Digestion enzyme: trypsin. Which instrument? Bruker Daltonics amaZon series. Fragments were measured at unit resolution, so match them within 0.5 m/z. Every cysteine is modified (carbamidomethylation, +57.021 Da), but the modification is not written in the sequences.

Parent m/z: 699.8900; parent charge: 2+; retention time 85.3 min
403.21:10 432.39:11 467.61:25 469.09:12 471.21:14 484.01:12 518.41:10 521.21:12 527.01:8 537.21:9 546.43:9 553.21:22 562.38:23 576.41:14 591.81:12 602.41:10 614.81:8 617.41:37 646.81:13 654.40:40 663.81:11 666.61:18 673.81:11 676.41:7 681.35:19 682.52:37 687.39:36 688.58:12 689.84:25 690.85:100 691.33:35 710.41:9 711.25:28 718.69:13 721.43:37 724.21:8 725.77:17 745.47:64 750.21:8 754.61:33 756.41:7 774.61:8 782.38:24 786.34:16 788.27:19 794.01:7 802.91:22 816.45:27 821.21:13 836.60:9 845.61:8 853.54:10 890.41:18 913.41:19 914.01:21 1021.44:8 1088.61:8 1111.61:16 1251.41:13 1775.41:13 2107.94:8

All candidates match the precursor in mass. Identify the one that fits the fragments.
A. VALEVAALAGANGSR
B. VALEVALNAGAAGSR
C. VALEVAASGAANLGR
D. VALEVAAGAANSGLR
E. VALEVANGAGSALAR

The answer is D. The matched b and y ions number 4 for A, 3 for B, 4 for C, 12 for D and 3 for E.

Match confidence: 99%
Labelled peaks: p-H2O++ = 690.85 | y8 = 745.47 | b7 = 654.40 | y6 = 617.41 | b8 = 711.25 | y9 = 816.45 | b9 = 782.38 | b13 = 1111.61 | y4 = 432.39 | b10 = 853.54 | y5 = 546.43 | y13++ = 614.81